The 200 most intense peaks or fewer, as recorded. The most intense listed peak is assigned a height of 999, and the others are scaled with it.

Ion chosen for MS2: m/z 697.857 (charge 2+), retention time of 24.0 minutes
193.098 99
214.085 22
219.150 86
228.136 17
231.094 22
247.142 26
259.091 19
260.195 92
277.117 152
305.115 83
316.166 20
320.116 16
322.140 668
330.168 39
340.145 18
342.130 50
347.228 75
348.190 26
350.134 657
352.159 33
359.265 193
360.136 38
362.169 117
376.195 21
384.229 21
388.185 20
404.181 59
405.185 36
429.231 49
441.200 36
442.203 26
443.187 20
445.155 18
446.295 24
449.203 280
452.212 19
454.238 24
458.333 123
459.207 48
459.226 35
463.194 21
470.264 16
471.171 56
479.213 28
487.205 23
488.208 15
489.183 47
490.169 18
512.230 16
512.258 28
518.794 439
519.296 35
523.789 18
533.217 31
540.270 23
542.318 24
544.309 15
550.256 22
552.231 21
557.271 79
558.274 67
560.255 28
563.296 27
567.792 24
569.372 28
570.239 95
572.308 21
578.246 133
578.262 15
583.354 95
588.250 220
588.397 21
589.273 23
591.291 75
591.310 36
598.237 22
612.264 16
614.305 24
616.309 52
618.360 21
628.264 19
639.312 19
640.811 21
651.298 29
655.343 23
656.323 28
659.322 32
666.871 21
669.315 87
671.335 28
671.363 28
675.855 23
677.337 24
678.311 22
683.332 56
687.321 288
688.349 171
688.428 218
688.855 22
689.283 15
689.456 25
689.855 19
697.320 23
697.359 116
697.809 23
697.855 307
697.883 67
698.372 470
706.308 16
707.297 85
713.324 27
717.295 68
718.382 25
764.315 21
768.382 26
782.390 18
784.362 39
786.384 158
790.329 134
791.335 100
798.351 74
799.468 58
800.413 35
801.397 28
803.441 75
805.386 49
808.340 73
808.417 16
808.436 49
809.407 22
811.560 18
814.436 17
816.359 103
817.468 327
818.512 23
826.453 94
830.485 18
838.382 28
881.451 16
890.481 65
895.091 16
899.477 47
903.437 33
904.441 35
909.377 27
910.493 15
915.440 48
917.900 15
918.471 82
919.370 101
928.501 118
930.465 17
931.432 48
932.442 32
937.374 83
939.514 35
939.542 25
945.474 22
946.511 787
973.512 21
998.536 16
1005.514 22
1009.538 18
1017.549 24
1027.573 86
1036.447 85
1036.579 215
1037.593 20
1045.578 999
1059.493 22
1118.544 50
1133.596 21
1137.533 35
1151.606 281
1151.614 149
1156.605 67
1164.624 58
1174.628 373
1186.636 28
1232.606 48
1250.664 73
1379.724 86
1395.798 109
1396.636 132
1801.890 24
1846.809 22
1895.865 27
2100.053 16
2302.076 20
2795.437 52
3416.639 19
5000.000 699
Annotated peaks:
1045.578,y9
946.511,y8
322.140,a2
350.134,b2
1174.628,y10
817.468,y7
697.855,parent++
449.203,b3
688.428,y6
359.265,y3
790.329,b6-H2O
578.246,b4
458.333,y4
928.501,y8-H2O
919.370,b7-H2O
791.335,b6-H2O isotope
193.098,a1
260.195,y2
1027.573,y9-H2O
1036.447,b8
707.297,b5
937.374,b7
808.340,b6
1156.605,y10-H2O
799.468,y7-H2O
459.207,int. VEET
489.183,int. EETE
330.168,int. TEV
569.372,y5-H2O
487.205,int. EVEE
259.091,int. EE
488.208,int. EVEE isotope
689.283,b5-H2O
ID: (cam)-YEVEETEVVIK
Confidence in the match: very likely, 90%
Calculated mass: 1393.6977 Da | Explained intensity: 43% | Cleavages seen: 9 of 10 | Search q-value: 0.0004 | Neutral mass: 1393.699 Da

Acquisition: The biological material was derived from Mus musculus. Proteins interacting with YBX1 were immunoprecipitated from total lysate of mouse bone marrow myeloma cells using a YBX1 antibody and identified by mass spectrometry. Recorded for this sample: material: bone marrow myeloma cells; treatment: immunoprecipitation with anti-YBX1 antibody; extract: YBX1 immunoprecipitate, in-gel trypsin digest. For digestion, trypsin was used. The measurements used Q Exactive HF as the mass spectrometer and CID for fragmentation.